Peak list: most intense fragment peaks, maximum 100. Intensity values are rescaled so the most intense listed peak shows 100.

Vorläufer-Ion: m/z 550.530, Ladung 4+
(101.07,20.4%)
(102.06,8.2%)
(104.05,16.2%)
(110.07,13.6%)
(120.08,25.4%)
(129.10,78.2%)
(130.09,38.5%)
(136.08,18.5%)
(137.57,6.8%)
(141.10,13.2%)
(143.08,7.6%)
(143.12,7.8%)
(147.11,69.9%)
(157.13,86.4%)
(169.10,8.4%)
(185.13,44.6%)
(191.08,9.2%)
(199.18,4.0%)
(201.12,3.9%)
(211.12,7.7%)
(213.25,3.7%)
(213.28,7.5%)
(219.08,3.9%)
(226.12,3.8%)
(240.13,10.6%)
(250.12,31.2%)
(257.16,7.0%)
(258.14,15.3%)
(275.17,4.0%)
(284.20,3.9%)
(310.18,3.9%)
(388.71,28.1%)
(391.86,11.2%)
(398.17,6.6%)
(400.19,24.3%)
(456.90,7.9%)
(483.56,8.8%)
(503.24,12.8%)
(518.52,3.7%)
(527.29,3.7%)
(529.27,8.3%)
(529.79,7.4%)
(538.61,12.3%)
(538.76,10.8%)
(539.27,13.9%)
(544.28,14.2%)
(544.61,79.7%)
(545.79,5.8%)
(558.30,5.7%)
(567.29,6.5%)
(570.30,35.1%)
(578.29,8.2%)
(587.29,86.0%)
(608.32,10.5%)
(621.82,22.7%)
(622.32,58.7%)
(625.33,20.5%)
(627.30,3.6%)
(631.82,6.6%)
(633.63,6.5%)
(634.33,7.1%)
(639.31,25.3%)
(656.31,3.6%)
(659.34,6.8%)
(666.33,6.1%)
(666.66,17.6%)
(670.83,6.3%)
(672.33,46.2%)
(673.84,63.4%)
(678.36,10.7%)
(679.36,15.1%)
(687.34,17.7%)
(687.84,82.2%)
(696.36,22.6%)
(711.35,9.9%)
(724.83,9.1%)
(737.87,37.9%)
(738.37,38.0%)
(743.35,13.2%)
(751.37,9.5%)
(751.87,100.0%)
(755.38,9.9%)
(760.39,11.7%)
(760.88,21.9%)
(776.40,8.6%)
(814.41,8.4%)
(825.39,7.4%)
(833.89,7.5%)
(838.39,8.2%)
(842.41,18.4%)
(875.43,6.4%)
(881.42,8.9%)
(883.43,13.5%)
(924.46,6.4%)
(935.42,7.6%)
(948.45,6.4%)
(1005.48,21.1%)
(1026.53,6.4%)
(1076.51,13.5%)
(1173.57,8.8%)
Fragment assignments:
101.07: imm Q
102.06: imm E
129.10: y1-H2O
130.09: y1-NH3
147.11: y1
157.13: a2
185.13: b2
226.12: int PAG
250.12: y2
284.20: b3
388.71: y7++
391.86: y12+++
398.17: int PAGGD
400.19: int GDAR
503.24: y10++
538.76: y11++
578.29: y12-H2O++
587.29: y12++
639.31: y19+++
672.33: y20+++
776.40: y7
948.45: y9
1005.48: y10
1026.53: b10
1076.51: y11
1173.57: y12
Best hit: ALVARQENGSPAGGDARGLECK
Match confidence: good, 90%
PTMs: none
Elemental formula: C89H151N31O32S
Bond coverage: 9 of 21
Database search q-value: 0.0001
Species: Mus musculus

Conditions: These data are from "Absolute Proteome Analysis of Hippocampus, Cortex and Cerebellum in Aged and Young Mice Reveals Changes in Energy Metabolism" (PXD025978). Sample organism: Mus musculus. The protease used was trypsin. Instrument: Q Exactive HF; fragmentation: HCD.